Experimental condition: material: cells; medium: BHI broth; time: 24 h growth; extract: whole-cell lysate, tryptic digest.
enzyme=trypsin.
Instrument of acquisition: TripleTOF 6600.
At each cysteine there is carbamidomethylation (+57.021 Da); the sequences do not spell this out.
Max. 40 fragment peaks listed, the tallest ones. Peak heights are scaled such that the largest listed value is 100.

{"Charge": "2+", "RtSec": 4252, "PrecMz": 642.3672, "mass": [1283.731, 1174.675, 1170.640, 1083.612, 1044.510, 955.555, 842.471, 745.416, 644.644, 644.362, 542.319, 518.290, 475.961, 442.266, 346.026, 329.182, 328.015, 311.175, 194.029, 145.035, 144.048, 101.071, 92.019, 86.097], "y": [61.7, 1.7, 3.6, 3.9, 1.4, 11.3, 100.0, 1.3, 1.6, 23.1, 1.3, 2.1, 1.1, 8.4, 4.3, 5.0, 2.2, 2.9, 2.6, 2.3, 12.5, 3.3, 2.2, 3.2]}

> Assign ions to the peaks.
y4+ 518.290
y6+ +NI 745.416
y7+ +P 842.471
y8+ +L 955.555
y9+ +Q 1083.612
y9++ 542.319
y10+ +S 1170.640
b3+ +ISQ 329.182
b4+ +L 442.266
b3-H2O+ 311.175
precursor+ 1283.731
imm(L/I) 86.097
imm(Q) 101.071

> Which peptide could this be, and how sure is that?
1. ISQLPNIIETR	0.99

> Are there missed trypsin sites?
None present.

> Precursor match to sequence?
The error is -3.6 ppm, given a calculated m/z of 642.3695.

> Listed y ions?
y4, y6, y7, y8, y9 and y10.

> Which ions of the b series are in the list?
b3 and b4.